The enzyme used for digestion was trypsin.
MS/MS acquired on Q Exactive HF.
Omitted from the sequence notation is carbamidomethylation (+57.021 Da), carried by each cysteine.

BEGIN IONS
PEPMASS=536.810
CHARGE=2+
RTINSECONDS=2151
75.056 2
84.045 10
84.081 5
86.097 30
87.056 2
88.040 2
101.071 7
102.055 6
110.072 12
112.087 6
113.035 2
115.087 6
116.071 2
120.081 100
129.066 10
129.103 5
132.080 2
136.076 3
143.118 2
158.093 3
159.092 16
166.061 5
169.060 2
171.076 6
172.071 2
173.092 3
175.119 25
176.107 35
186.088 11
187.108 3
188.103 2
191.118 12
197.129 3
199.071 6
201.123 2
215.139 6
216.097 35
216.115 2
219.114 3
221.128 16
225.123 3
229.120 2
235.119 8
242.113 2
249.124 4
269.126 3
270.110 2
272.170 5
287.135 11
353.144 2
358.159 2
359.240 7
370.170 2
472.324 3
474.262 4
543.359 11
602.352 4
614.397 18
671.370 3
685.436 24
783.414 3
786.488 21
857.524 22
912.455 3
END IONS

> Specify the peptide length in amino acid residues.
The peptide is 11 residues long.

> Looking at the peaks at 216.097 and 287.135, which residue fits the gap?
The difference is 71.038, which corresponds to alanine (A), residue mass 71.037.

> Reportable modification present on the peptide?
No, nothing to report.

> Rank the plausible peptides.
TNATAAALIAR - 99%

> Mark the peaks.
imm L/I = 86.097; imm N = 87.056; imm R-NH3 = 112.087; y1-NH3 = 158.093; y1 = 175.119; a2 = 188.103; b2-NH3 = 199.071; b2 = 216.097; b3-H2O = 269.126; b3-NH3 = 270.110; b3 = 287.135; y3 = 359.240; b4-H2O = 370.170; y4 = 472.324; y5 = 543.359; y6 = 614.397; y7 = 685.436; y8 = 786.488; y9 = 857.524

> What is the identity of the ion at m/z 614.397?
m/z 614.397 = y6; the last 6 residues (AALIAR), charge 1+.

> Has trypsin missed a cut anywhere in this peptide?
No.